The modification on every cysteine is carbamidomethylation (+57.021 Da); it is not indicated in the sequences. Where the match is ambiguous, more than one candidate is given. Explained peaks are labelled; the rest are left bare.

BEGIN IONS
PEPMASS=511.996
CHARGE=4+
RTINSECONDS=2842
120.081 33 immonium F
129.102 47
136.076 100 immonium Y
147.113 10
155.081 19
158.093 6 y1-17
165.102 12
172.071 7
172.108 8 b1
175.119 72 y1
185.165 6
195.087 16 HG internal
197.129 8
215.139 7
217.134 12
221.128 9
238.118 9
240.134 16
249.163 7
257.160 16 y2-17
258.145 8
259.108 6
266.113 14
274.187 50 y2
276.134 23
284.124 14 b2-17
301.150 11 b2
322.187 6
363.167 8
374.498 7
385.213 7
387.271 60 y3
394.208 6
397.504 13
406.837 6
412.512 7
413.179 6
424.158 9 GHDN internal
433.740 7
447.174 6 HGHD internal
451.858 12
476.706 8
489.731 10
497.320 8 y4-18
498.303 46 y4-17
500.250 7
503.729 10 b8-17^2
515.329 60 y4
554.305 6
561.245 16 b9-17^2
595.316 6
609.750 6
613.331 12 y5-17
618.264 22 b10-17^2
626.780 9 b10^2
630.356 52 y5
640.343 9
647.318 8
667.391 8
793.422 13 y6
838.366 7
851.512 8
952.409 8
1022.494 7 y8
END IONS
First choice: (+43.01)-KEPFFHGHDNYDQLVR
Posterior probability: 99%
Other contenders: n/a
Molecular formula: C92H129N27O27 | Calculated monoisotopic mass: 2043.9551 Da | Intensity explained: 62% | From protein: Casein kinase II subunit alpha (CSNK2A1, P68400) | Neutral mass: 2043.955 Da

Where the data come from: The sample derives from Homo sapiens. Sample conditions: clinical group: histologically normal; time: adult; material: CD4+ T cells; extract: basic reversed-phase peptide fractionation; method: basic reversed-phase fractionation, LTQ Orbitrap Elite; fraction: 04. The enzyme used for digestion was trypsin. The spectra were recorded with HCD fragmentation.